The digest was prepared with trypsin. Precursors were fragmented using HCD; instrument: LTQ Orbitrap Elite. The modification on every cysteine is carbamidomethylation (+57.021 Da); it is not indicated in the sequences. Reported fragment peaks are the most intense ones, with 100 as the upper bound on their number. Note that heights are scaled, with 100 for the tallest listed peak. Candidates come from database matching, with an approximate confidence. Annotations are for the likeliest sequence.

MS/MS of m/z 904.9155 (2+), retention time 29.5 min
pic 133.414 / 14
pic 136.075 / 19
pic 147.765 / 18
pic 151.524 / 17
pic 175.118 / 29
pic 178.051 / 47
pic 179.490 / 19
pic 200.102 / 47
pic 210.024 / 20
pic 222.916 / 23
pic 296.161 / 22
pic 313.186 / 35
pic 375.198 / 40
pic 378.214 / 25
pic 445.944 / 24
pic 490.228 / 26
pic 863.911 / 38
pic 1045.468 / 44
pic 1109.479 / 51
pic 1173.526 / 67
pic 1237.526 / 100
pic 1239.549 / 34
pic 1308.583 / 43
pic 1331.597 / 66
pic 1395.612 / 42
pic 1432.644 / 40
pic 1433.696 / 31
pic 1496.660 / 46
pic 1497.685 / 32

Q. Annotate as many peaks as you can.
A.
175.118: y1
200.102: b2
296.161: b3-NH3
313.186: b3
375.198: y3
490.228: y4
1045.468: y10-CH4SO
1109.479: y10
1173.526: y12-CH4SO
1237.526: y12
1308.583: y13
1331.597: y14-CH4SO
1395.612: y14
1432.644: y15-CH4SO
1496.660: y15

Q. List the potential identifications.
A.
* QAITSAGAGCM(+15.99)AALDAER - 99%